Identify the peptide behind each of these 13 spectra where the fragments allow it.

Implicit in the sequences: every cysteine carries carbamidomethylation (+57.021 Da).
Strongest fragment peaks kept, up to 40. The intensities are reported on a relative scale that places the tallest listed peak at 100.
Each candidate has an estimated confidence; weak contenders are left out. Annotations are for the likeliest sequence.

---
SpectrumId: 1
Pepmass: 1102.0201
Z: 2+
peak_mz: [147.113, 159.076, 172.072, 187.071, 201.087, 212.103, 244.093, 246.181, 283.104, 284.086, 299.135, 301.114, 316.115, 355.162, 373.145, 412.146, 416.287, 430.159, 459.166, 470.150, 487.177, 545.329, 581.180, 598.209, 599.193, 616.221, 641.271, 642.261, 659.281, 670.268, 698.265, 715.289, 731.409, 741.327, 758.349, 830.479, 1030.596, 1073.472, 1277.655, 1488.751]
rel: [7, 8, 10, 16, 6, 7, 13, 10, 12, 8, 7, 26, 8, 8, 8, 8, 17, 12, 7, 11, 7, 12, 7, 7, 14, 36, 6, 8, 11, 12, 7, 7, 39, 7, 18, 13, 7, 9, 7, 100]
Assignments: 147.11 y1, 159.08 a2, 172.07 int. GN, 187.07 b2, 201.09 int. AE, 212.10 int. PN, 244.09 int. NE, 246.18 y2, 283.10 int. EGN-H2O, 299.14 int. PNS, 301.11 int. EGN, 316.12 b3, 416.29 y4, 430.16 int. EGNE, 459.17 int. PNSC, 470.15 b5-NH3, 487.18 b5, 545.33 y5, 598.21 b6-H2O, 599.19 b6-NH3, 616.22 b6, 659.28 int. PNSCSL, 698.27 b7-NH3, 715.29 b7, 731.41 y6, 830.48 y7, 1030.60 y9, 1277.66 y11, 1488.75 y13
Hits: {"DAEGNEVPNSCSLVWEGIVK": "almost certain"}
Theoretical neutral mass: 2202.0263 Da
Order not fixed by the main ion series: D1-A2, G4-N5, P8-N9, S10-C11, S12-L13, G17-I18

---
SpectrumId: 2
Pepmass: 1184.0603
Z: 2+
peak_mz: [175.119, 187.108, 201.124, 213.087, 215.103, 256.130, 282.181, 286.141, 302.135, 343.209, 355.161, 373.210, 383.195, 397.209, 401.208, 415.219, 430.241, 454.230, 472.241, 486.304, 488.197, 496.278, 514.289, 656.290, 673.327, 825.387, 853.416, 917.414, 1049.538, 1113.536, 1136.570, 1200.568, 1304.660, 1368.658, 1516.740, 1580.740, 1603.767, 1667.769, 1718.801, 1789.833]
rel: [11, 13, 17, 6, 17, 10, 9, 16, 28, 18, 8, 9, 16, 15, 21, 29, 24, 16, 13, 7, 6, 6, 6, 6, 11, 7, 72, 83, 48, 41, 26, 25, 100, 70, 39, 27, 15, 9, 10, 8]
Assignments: 175.12 y1, 187.11 int. SV, 201.12 b2, 213.09 int. PD, 215.10 int. VD, 256.13 int. PAS, 282.18 b3-H2O, 286.14 int. DVA, 302.14 int. SVD, 343.21 y3, 397.21 b4-H2O, 415.22 b4, 430.24 y4, 496.28 b5-H2O, 514.29 b5, 673.33 y7, 825.39 y17-H2O++, 853.42 y9-CH4SO, 917.41 y9, 1049.54 y11-CH4SO, 1113.54 y11, 1136.57 y12-CH4SO, 1200.57 y12, 1304.66 y14-CH4SO, 1368.66 y14, 1516.74 y16-CH4SO, 1580.74 y16, 1603.77 y17-CH4SO, 1667.77 y17, 1718.80 y18-CH4SO, 1789.83 y19-CH4SO
Hits: {"ISVDVADSPDPASPVPM[Oxidation]GGESPAR": "almost certain"}
Theoretical neutral mass: 2366.1060 Da
Order not fixed by the main ion series: I1-S2, V3-D4, A6-D7, P9-D10, P11-A12, P14-V15, P16-M17, G18-E20, P22-A23

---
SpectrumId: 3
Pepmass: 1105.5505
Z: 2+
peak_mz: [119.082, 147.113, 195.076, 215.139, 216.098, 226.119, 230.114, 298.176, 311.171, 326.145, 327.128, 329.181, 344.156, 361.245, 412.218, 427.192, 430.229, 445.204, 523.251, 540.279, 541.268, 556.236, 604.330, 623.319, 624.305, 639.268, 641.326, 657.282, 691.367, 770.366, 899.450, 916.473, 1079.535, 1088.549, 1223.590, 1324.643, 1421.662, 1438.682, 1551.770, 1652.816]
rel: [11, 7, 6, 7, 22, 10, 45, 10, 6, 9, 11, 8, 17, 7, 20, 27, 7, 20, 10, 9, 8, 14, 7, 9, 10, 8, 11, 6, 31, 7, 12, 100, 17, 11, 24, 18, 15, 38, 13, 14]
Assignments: 147.11 y1, 215.14 int. TL, 216.10 int. NT, 226.12 int. PQ, 230.11 b2, 311.17 int. NTL-H2O, 326.15 b3-H2O, 327.13 b3-NH3, 329.18 int. NTL, 344.16 b3, 361.25 y3, 427.19 b4-H2O, 430.23 int. NTLT, 445.20 b4, 540.28 b5-H2O, 556.24 int. PQSNE, 604.33 y5, 641.33 b6-H2O, 657.28 int. PQSNET, 691.37 y6, 899.45 y8-NH3, 916.47 y8, 1079.54 y9, 1223.59 y11, 1324.64 y12, 1421.66 y13-NH3, 1438.68 y13, 1551.77 y14, 1652.82 y15
Hits: {"TQNTLTINTGSYPQSNETLK": "almost certain"}
Theoretical neutral mass: 2209.0863 Da
Protein: Speckle targeted PIP5K1A-regulated poly(A) polymerase isoform X1 (LOC118267519, A0A9R0DN65)
Position in protein: 736-755
Order not fixed by the main ion series: T1-Q2, G10-S11, P13-Q14, N16-E17, T18-L19

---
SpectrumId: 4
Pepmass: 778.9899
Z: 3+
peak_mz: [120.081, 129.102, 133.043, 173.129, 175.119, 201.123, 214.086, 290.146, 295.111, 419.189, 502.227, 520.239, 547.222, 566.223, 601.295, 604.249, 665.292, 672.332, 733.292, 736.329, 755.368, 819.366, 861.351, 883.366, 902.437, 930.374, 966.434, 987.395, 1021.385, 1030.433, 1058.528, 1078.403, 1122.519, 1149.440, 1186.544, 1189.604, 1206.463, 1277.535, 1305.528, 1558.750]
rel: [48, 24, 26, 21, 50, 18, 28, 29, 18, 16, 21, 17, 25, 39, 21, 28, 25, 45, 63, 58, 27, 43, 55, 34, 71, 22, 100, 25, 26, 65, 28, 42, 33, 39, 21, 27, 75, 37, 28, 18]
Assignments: 120.08 imm. F, 133.04 imm. C(cam), 175.12 y1, 290.15 y2, 295.11 int. FM[Oxidation], 419.19 y3, 502.23 y4-CH4SO, 566.22 y4, 601.30 y5-CH4SO, 604.25 b5, 665.29 y5, 672.33 y6-CH4SO, 733.29 b6, 736.33 y6, 819.37 y7-CH4SO, 861.35 b7, 883.37 y7, 966.43 y8-CH4SO, 1021.39 b8, 1030.43 y8, 1078.40 b9, 1122.52 y10-CH4SO, 1149.44 b10, 1206.46 b11, 1277.54 a12, 1305.53 b12
Hits: {"RECTGEQCGAGVFM[Oxidation]AVM[Oxidation]EDR": "almost certain"}
Theoretical neutral mass: 2333.9497 Da
Order not fixed by the main ion series: R1-G5

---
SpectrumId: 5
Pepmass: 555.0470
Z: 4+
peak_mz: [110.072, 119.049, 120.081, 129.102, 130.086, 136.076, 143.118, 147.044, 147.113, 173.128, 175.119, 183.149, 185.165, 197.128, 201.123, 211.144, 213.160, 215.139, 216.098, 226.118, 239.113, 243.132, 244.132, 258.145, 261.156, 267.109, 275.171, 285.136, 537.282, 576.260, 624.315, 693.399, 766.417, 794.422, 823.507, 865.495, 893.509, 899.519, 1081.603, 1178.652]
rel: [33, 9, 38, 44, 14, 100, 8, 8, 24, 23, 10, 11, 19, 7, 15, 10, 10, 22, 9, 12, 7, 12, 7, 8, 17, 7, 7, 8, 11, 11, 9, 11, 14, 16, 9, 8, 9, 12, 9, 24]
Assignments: 110.07 imm. H, 129.10 y1-H2O, 130.09 y1-NH3, 136.08 imm. Y, 147.11 y1, 216.10 int. SAG, 244.13 y2-NH3, 261.16 y2, 1081.60 y10, 1178.65 y11
Hits: {"YGLQHTPLEPSAGHELLLNK": "about even"}

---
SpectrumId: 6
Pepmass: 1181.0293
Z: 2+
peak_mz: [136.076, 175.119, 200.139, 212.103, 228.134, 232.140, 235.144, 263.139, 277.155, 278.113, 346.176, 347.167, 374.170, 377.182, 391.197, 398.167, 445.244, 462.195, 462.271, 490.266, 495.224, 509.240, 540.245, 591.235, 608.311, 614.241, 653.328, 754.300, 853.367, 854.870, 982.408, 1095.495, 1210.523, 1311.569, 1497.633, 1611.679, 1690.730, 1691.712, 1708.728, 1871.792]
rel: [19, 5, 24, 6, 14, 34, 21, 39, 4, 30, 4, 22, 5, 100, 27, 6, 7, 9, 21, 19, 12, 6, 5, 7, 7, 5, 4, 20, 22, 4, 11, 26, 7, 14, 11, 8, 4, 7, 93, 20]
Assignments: 136.08 imm. Y, 175.12 y1, 200.14 int. NI-CO, 212.10 int. PN, 228.13 int. NI, 232.14 y2, 235.14 a2, 263.14 b2, 277.16 int. IY, 278.11 int. YN, 347.17 y3, 377.18 b3, 391.20 int. YNI, 398.17 int. PNGE, 462.20 y4, 462.27 a4, 490.27 b4, 591.24 y5, 614.24 int. PNGETD, 653.33 b5, 754.30 y6, 853.37 y7, 854.87 y15++, 982.41 y8, 1095.50 y9, 1210.52 y10, 1311.57 y11, 1497.63 y13, 1611.68 y14, 1690.73 y15-H2O, 1691.71 y15-NH3, 1708.73 y15, 1871.79 y16
Hits: {"VYNIYPNGETDLEVYEDDGR": "almost certain"}
Theoretical neutral mass: 2360.0445 Da
Order not fixed by the main ion series: V1-Y2, G8-E9

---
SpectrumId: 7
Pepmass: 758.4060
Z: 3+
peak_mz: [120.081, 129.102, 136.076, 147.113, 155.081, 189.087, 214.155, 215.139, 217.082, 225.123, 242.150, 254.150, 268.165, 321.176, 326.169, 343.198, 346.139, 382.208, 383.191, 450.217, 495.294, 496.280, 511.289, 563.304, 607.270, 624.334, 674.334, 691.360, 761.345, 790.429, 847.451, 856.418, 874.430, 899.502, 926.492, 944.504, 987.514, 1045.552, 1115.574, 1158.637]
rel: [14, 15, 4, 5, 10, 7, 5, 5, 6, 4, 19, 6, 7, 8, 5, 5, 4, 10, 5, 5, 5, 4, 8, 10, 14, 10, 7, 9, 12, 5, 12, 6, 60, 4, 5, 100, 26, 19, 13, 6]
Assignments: 120.08 imm. F, 129.10 y1-H2O, 147.11 y1, 155.08 int. PG, 189.09 a2, 214.16 int. IQ-CO, 215.14 int. LT, 217.08 b2, 242.15 int. IQ, 254.15 int. PGV, 268.17 int. PGL, 321.18 y3, 343.20 int. QLT, 346.14 b3-H2O, 382.21 int. PGVQ, 383.19 int. DPGL, 450.22 y4, 495.29 int. PGVQL, 563.30 y5, 607.27 b5, 624.33 int. PGVQLE, 674.33 y6-NH3, 691.36 y6, 761.35 b7, 790.43 y7, 847.45 y8, 856.42 b8-H2O, 874.43 b8, 926.49 y9-H2O, 944.50 y9, 987.51 b9, 1045.55 y10, 1115.57 b10, 1158.64 y11
Hits: {"DTFKDPGLIQLTPGVQLESSK": "almost certain"}
Theoretical neutral mass: 2272.1951 Da
Order not fixed by the main ion series: D1-T2, F3-D5, P6-G7

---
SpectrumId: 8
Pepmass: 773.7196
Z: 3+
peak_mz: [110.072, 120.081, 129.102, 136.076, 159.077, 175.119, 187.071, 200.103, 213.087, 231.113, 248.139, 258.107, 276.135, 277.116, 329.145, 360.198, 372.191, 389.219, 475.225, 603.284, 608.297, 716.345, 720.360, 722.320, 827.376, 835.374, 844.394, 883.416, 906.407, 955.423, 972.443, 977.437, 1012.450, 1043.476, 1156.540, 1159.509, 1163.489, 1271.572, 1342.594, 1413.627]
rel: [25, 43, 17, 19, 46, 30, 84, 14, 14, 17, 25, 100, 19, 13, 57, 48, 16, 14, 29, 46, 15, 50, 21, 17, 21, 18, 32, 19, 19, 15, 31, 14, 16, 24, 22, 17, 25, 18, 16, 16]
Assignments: 110.07 imm. H, 159.08 a2, 175.12 y1, 187.07 b2, 200.10 int. AQ, 258.11 b3, 329.15 b4, 360.20 y3, 475.23 y4, 603.28 y5
Hits: {"DAAALAQQHAADLAQQLQDANR": "highly likely"}
Theoretical neutral mass: 2318.1363 Da
Order not fixed by the main ion series: D1-A2, L5-L17, A20-N21

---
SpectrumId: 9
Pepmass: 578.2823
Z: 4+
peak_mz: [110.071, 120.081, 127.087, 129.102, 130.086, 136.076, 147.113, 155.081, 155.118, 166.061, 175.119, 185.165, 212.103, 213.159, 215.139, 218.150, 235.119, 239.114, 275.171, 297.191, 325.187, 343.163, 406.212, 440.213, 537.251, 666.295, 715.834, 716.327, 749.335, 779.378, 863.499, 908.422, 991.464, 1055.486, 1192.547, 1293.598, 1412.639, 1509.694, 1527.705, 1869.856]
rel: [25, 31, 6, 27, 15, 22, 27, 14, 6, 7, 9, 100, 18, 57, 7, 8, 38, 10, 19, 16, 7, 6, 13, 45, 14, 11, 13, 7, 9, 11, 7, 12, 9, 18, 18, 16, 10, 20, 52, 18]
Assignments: 110.07 imm. H, 120.08 imm. F, 127.09 int. PG-CO, 129.10 y1-H2O, 130.09 y1-NH3, 147.11 y1, 155.08 int. PG, 185.17 a2, 212.10 int. PGG, 213.16 b2, 218.15 y2, 235.12 int. PH, 239.11 int. HT, 275.17 y3, 325.19 int. PGGI, 343.16 int. GGID, 406.21 y4, 440.21 int. PGGID, 537.25 y5, 666.30 y6, 715.83 y12++, 749.34 int. PHTHFE, 779.38 y7, 908.42 y8, 1055.49 y9, 1192.55 y10, 1293.60 y11, 1412.64 y12-H2O, 1509.69 y13-H2O, 1527.71 y13, 1869.86 y17
Hits: {"LVMPGGIDPHTHFELEMMGAK": "almost certain"}
Theoretical neutral mass: 2309.1007 Da
Order not fixed by the main ion series: L1-V2, M3-P4, G5-D8

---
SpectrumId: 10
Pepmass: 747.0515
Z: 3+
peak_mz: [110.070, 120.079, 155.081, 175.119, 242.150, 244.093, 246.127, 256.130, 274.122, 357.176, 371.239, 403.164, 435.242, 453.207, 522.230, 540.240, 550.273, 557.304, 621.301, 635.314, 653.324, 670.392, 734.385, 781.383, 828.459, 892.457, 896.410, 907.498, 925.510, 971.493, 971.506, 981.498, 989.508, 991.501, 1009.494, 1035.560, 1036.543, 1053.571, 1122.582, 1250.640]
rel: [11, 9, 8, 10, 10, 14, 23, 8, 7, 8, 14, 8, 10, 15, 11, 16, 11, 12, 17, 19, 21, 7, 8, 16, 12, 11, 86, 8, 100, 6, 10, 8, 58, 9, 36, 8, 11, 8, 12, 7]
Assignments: 110.07 imm. H, 155.08 int. PG, 175.12 y1, 242.15 int. LQ, 244.09 int. QD, 256.13 int. PGT, 357.18 int. LQD, 371.24 y3-CH4SO, 435.24 y3, 453.21 b4, 522.23 b5-H2O, 540.24 b5, 557.30 y5-CH4SO, 621.30 y5, 635.31 b6-H2O, 653.32 b6, 670.39 y6-CH4SO, 734.39 y6, 781.38 b7, 828.46 y8-CH4SO, 892.46 y8, 896.41 b8, 925.51 y9-CH4SO, 971.49 y9-H2O, 981.50 a9, 989.51 y9, 1009.49 b9, 1053.57 y10-CH4SO, 1122.58 b10, 1250.64 b11
Hits: {"HSEVSLQDLLQPGTLADLM[Oxidation]R": "almost certain"}
Theoretical neutral mass: 2238.1314 Da
Order not fixed by the main ion series: H1-V4, G13-T14, A16-D17, L18-M19

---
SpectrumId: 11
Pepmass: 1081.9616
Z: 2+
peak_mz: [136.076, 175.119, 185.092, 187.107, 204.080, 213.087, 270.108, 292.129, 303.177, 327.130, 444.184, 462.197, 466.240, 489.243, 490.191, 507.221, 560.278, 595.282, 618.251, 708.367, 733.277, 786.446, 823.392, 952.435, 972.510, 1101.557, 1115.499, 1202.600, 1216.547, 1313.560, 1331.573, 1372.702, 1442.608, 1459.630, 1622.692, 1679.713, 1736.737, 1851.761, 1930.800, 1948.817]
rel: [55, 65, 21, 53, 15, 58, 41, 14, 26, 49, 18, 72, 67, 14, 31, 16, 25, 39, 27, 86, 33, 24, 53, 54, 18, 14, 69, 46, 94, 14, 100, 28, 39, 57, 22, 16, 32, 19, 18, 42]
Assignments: 136.08 imm. Y, 175.12 y1, 185.09 int. PD-CO, 187.11 a2, 213.09 int. PD, 270.11 int. PDG, 292.13 int. YQ, 303.18 y2, 327.13 int. PDGG, 466.24 y3, 490.19 int. PDGGY, 595.28 y4, 618.25 int. PDGGYQ, 708.37 y5, 823.39 y6, 952.44 y7, 1115.50 y8, 1216.55 y9, 1313.56 y10-H2O, 1331.57 y10, 1442.61 y11-NH3, 1459.63 y11, 1622.69 y12, 1679.71 y13, 1736.74 y14, 1851.76 y15, 1930.80 y16-H2O, 1948.82 y16
Hits: {"DVPDGGYQDTYEDLEYQR": "almost certain"}
Theoretical neutral mass: 2161.9076 Da
Protein: SFRICE_014572 (SFRICE_014572, A0A2H1V8Z8)
Position in protein: 278-295
Order not fixed by the main ion series: D1-V2

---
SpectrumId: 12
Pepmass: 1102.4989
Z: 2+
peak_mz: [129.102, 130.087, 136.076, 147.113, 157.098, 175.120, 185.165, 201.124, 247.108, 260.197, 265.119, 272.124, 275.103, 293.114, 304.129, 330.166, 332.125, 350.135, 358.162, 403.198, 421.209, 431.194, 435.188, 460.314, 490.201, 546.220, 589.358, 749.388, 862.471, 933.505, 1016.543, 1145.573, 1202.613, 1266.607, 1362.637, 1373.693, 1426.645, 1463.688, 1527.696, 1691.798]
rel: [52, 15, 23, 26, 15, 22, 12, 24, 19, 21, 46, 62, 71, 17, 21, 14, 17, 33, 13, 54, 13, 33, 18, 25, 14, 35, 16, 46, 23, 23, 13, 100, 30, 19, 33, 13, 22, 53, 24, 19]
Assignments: 129.10 y1-H2O, 130.09 y1-NH3, 136.08 imm. Y, 147.11 y1, 157.10 int. GV, 201.12 int. SL, 260.20 y2, 265.12 a2, 272.12 int. GVD, 275.10 b2-H2O, 293.11 b2, 330.17 int. DIT, 332.13 b3-H2O, 350.14 b3, 431.19 b4-H2O, 435.19 int. YGVD, 460.31 y4, 546.22 b5-H2O, 589.36 y5, 749.39 y6, 862.47 y7, 933.51 y8, 1016.54 y9-CH4SO, 1202.61 y11-CH4SO, 1266.61 y11, 1362.64 y12-CH4SO, 1426.65 y12, 1463.69 y13-CH4SO, 1527.70 y13, 1691.80 y15-CH4SO
Hits: {"EYGVDITCGEM[Oxidation]ALCESLLK": "almost certain"}
Theoretical neutral mass: 2202.9847 Da
Order not fixed by the main ion series: E1-Y2, V4-I6, G9-M11, S16-L17

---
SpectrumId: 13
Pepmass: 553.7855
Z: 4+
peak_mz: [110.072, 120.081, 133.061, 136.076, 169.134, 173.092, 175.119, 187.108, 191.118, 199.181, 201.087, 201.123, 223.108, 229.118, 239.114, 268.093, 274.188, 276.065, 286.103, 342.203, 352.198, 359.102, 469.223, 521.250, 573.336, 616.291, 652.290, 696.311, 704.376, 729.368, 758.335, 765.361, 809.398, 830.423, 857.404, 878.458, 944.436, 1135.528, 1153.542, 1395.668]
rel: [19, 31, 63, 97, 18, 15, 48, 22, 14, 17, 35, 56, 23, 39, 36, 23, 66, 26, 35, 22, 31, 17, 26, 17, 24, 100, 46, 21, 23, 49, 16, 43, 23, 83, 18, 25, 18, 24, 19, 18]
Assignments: 110.07 imm. H, 175.12 y1, 239.11 b2, 274.19 y2, 352.20 b3, 573.34 y5, 704.38 y6, 1135.53 b11-H2O, 1153.54 b11, 1395.67 b13
Hits: {"THLPPHGDPNSLEIMALDVR": "highly likely"}
Theoretical neutral mass: 2211.1106 Da
Order not fixed by the main ion series: T1-H2, P4-S11, L12-E13, A16-D18

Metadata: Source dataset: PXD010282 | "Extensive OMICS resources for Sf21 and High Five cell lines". The study covers Spodoptera frugiperda and Trichoplusia ni. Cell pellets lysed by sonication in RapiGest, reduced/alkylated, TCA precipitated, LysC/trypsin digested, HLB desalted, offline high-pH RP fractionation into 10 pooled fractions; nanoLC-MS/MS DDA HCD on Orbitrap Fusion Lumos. Proteolysis: trypsin. The peak lists were processed by MaxQuant, which moves fragments of known charge to their 1+ m/z.